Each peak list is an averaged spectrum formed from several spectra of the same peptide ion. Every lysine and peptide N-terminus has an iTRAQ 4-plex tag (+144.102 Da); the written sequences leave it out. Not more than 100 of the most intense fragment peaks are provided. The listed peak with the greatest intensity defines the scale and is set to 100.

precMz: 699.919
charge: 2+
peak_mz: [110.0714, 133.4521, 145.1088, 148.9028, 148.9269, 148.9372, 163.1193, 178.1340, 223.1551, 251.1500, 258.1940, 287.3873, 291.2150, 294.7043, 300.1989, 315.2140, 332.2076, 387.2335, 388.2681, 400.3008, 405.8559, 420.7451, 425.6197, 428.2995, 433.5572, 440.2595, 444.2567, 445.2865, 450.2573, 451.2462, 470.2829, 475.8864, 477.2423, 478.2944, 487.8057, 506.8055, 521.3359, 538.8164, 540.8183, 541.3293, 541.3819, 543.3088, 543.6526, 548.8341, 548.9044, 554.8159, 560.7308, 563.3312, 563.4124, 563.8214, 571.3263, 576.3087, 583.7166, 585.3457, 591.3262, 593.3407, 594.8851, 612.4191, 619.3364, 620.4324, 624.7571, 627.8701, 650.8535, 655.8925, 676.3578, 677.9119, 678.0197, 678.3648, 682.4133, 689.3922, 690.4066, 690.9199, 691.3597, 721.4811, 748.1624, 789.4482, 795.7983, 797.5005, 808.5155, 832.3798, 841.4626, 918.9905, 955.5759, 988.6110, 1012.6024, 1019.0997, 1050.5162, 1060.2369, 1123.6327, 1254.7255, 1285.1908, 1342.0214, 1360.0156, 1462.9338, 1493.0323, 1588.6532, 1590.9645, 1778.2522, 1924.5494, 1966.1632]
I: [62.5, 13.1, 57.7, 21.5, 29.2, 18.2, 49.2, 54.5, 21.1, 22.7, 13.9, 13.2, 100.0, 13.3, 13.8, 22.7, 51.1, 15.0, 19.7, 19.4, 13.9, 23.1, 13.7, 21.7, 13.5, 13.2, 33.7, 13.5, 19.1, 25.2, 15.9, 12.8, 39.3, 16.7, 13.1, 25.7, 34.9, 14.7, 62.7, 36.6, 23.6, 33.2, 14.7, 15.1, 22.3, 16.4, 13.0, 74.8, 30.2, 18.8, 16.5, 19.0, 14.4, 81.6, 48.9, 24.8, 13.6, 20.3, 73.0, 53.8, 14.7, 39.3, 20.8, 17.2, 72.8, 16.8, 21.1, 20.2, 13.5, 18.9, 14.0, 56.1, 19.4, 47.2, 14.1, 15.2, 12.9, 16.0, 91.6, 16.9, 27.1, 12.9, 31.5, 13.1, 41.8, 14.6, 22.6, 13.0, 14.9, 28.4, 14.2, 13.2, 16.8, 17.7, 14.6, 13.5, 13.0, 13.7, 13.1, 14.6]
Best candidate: IEGFSTGKK, confident, 99%
Mods: only the fixed ones | Calculated monoisotopic mass: 1397.8244 Da
Assignments: y1+ = 291.2150, y5+ = 808.5155, a4+ = 563.3312, intact tag = 145.1088, prec-H2O++ = 690.9199, y3+ = 620.4324, b4+ = 591.3262, y4+ = 721.4811, y7+ = 1012.6024, b3+ = 444.2567, y6+ = 955.5759, y2+ = 563.4124, y7++ = 506.8055, b5+ = 678.3648, y6++ = 478.2944, y8++ = 571.3263, b8++ = 554.8159, b2+ = 387.2335, y8-H2O+ = 1123.6327, b1+ = 258.1940

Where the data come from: The sample material stems from Plasmodium falciparum. Ion dissociation was performed by HCD.